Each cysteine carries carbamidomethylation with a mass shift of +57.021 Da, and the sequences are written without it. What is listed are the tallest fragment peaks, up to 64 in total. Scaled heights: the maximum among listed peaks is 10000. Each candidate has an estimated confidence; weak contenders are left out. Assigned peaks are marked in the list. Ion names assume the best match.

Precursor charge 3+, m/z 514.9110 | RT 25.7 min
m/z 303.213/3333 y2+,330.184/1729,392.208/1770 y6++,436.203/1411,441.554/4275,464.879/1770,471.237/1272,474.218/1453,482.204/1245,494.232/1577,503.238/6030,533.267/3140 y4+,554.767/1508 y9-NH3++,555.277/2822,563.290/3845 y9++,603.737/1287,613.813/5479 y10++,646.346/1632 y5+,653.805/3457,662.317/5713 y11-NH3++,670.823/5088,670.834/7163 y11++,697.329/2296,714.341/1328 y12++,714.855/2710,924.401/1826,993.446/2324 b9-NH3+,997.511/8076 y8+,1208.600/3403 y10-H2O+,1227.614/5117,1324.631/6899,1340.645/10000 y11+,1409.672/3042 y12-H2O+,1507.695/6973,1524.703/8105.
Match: DSNTQVDHIDDKR
ID confidence: secure, 99%
Close rivals: nothing close
Modifications: none
Molecular formula: C61H99N21O26
Bond coverage: 9 of 12
Observed mass: 1541.711 Da
Order not fixed by the main ion series: V6-D7, K12-R13

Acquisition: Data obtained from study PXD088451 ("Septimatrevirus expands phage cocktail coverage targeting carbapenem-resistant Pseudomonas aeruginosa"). Septimatrevirus and Pbunavirus phages were isolated and characterized for host range against carbapenem-resistant Pseudomonas aeruginosa, cytotoxicity and cocktail stability. Proteomics was used to characterize a purified phage preparation (virion proteins); a single run is deposited. Cleavage enzyme: trypsin. The experiment used timsTOF HT as its mass spectrometer.